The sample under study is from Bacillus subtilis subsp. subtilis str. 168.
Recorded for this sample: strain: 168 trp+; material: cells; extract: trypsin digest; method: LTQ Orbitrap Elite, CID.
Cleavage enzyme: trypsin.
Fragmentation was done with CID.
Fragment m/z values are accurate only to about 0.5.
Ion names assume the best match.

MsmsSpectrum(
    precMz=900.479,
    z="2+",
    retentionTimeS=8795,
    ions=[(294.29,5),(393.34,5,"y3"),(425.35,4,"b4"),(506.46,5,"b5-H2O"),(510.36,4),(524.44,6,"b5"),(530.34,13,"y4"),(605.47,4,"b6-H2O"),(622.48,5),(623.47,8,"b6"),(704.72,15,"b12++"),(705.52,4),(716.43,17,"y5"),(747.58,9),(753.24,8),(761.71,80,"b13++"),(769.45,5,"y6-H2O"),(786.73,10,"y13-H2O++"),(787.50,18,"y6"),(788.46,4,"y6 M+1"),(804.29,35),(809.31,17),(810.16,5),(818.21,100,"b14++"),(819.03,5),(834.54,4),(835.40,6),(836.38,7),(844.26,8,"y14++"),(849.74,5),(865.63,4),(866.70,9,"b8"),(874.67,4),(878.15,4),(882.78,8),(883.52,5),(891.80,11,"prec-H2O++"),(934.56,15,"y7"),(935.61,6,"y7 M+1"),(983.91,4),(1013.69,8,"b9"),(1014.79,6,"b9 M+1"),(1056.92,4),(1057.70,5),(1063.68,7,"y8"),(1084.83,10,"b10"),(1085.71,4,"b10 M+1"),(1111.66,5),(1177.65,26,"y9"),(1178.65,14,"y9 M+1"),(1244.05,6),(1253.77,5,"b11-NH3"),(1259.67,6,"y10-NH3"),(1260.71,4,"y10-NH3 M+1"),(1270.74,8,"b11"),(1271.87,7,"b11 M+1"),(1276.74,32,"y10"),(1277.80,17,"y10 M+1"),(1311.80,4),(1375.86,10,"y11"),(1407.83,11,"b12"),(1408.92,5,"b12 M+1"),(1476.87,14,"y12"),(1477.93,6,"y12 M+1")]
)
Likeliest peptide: LPITVVNEFAWHNLF
Estimated probability: 0.99
Mods: none
Explained intensity: 76%
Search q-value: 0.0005
Source protein: Phosphoenolpyruvate carboxykinase (ATP) (pckA, P54418)
Species: Bacillus subtilis
Precursor neutral mass: 1798.943 Da
Termini: one end was not made by the enzyme
Residues the ladder does not order: P2-I3